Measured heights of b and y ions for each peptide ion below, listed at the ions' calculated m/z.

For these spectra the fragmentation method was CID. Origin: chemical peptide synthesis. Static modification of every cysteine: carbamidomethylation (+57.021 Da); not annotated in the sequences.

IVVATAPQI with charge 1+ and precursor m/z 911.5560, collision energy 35
312.228	0.010 <b(3)+>
357.213	0.780 <y(3)+>
383.265	0.040 <b(4)+>
428.250	0.150 <y(4)+>
484.313	0.030 <b(5)+>
529.298	0.100 <y(5)+>
555.350	1.000 <b(6)+>
600.335	0.090 <y(6)+>
652.403	0.130 <b(7)+>
699.404	0.170 <y(7)+>
780.461	0.620 <b(8)+>
798.472	0.230 <y(8)+>

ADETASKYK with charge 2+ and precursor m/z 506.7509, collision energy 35
147.113	0.068 <y(1)+>
187.071	0.254 <b(2)+>
263.155	0.034 <y(4)++>
298.674	0.017 <y(5)++>
310.176	0.237 <y(2)+>
316.114	0.136 <b(3)+>
349.198	0.068 <y(6)++>
413.719	1.000 <y(7)++>
417.162	0.288 <b(4)+>
433.698	0.051 <b(8)++>
438.271	0.136 <y(3)+>
471.232	0.627 <y(8)++>
488.199	0.796 <b(5)+>
525.303	0.508 <y(4)+>
575.231	0.068 <b(6)+>
596.340	0.831 <y(5)+>
697.388	0.831 <y(6)+>
703.326	0.068 <b(7)+>
826.430	0.424 <y(7)+>
866.389	0.373 <b(8)+>
941.457	0.068 <y(8)+>

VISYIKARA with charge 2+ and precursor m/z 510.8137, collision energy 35
213.160	0.100 <b(2)+>
223.148	0.030 <y(4)++>
246.156	0.020 <y(2)+>
279.690	0.020 <y(5)++>
300.192	0.040 <b(3)+>
317.193	0.100 <y(3)+>
361.221	0.070 <y(6)++>
404.737	1.000 <y(7)++>
445.288	0.300 <y(4)+>
461.279	0.220 <y(8)++>
463.255	0.050 <b(4)+>
466.290	0.230 <b(8)++>
558.372	0.240 <y(5)+>
576.339	0.030 <b(5)+>
721.436	0.130 <y(6)+>
775.471	0.010 <b(7)+>
808.468	0.690 <y(7)+>
921.552	0.010 <y(8)+>

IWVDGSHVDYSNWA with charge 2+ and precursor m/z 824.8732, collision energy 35
276.134	0.050 <y(2)+>
300.171	0.060 <b(2)+>
390.177	0.020 <y(3)+>
399.239	0.020 <b(3)+>
477.209	0.040 <y(4)+>
514.266	0.050 <b(4)+>
630.288	0.020 <b(11)++>
640.273	0.050 <y(5)+>
675.291	0.020 <y(12)++>
687.310	0.050 <b(12)++>
755.299	0.030 <y(6)+>
768.331	0.070 <y(13)++>
780.349	1.000 <b(13)++>
795.378	0.050 <b(7)+>
854.368	0.010 <y(7)+>
894.447	0.080 <b(8)+>
991.427	0.020 <y(8)+>
1009.474	0.130 <b(9)+>
1135.480	0.060 <y(10)+>
1172.537	0.270 <b(10)+>
1250.507	0.060 <y(11)+>
1259.569	0.100 <b(11)+>
1349.576	0.090 <y(12)+>
1373.612	0.240 <b(12)+>

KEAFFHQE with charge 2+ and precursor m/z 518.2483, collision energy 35
148.060	0.010 <y(1)+>
238.629	0.010 <b(4)++>
258.145	0.410 <b(2)+>
276.119	0.350 <y(2)+>
312.163	0.080 <b(5)++>
329.182	0.070 <b(3)+>
354.161	0.030 <y(5)++>
380.692	0.110 <b(6)++>
389.680	0.200 <y(6)++>
413.178	0.230 <y(3)+>
444.722	1.000 <b(7)++>
454.201	0.160 <y(7)++>
476.250	0.160 <b(4)+>
560.246	0.160 <y(4)+>
623.319	0.110 <b(5)+>
707.315	0.170 <y(5)+>
760.378	0.630 <b(6)+>
778.352	0.390 <y(6)+>
888.436	0.040 <b(7)+>
907.394	0.720 <y(7)+>

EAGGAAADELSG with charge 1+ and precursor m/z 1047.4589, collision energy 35
386.167	0.020 <b(5)+>
457.204	0.040 <b(6)+>
528.241	0.050 <b(7)+>
591.262	0.030 <y(6)+>
643.268	0.150 <b(8)+>
662.299	0.060 <y(7)+>
733.336	0.030 <y(8)+>
772.311	0.260 <b(9)+>
790.358	0.020 <y(9)+>
847.379	0.220 <y(10)+>
885.395	1.000 <b(10)+>
972.427	0.630 <b(11)+>

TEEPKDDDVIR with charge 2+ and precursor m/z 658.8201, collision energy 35
231.098	0.145 <b(2)+>
288.203	0.026 <y(2)+>
360.140	0.092 <b(3)+>
387.271	0.290 <y(3)+>
430.727	0.079 <y(7)++>
479.254	0.776 <y(8)++>
502.298	0.197 <y(4)+>
543.775	0.092 <y(9)++>
571.764	0.053 <b(10)++>
608.296	0.039 <y(10)++>
617.325	0.171 <y(5)+>
700.315	0.053 <b(6)+>
732.352	0.355 <y(6)+>
815.342	0.092 <b(7)+>
860.447	0.092 <y(7)+>
930.369	0.171 <b(8)+>
957.500	1.000 <y(8)+>
1029.437	0.026 <b(9)+>
1086.543	0.092 <y(9)+>
1142.521	0.026 <b(10)+>